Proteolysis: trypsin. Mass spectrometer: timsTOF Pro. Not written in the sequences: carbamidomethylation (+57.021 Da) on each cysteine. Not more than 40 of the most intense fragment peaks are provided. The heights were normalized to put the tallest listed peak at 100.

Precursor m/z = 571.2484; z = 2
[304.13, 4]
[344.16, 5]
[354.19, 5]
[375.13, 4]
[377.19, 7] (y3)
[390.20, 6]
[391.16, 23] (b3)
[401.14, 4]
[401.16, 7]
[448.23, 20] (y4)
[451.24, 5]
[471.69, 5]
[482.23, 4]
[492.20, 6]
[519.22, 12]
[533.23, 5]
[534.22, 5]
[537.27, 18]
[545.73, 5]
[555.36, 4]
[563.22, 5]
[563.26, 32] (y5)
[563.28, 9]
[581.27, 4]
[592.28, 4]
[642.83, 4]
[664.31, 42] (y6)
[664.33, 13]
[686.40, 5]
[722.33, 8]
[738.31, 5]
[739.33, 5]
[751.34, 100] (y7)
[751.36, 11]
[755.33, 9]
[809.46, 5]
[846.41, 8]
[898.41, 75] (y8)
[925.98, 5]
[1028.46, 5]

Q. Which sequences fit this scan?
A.
1. NEFSTDAMAR 0.99

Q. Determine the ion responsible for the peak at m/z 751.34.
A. The annotation at m/z 751.34 is y7, which stands for the last 7 residues (STDAMAR), charge 1+.

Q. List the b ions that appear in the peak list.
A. b3.